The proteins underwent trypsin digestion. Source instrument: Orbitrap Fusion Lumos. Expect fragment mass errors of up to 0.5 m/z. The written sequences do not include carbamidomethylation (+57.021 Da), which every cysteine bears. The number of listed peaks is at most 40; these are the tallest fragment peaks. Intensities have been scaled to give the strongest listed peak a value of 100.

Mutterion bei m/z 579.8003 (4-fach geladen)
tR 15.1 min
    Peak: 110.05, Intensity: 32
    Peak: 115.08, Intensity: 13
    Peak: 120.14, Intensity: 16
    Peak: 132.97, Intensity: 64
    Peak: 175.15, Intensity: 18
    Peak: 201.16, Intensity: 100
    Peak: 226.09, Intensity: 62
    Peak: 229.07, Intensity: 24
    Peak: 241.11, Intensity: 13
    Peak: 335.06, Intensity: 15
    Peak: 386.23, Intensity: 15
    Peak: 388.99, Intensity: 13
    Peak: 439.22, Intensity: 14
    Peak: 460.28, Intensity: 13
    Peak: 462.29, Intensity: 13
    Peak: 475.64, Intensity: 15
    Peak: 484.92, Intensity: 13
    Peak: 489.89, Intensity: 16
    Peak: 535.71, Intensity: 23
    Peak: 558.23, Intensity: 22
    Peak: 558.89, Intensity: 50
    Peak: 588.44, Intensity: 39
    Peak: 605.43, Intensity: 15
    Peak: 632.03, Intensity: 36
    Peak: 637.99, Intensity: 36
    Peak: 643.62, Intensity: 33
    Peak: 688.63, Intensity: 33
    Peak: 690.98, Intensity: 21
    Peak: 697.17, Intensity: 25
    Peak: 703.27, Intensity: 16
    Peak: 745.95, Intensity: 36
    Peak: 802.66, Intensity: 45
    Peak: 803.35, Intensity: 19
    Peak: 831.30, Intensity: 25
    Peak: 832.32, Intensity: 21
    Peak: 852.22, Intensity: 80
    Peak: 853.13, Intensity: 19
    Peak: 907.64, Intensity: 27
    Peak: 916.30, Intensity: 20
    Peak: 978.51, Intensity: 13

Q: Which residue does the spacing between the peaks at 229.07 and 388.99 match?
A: The difference is 159.92, which corresponds to cysteine (C) with carbamidomethylation, residue mass 160.03.

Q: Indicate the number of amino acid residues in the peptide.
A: Number of residues: 19.

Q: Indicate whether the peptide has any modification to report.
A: Modifications to report: none.

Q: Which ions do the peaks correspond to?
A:
mz,ion
175.15,y1
460.28,y4
588.44,y5
703.27,y6
831.30,y7
978.51,y8
489.89,y8^2+
558.23,y9^2+
632.03,y10^2+
688.63,y11^2+
745.95,y12^2+
802.66,y13^2+
852.22,y14^2+
916.30,y15^2+
643.62,y16^3+
229.07,b2
388.99,b3
201.16,a2
110.05,immonium H
120.14,immonium F

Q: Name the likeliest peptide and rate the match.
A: DICPQVLDLFHFQDKLTAR - 99%

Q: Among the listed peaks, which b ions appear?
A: b2 and b3.

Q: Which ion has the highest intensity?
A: The ion a2 accounts for m/z 201.16: the first 2 residues (DI), charge 1+, minus CO.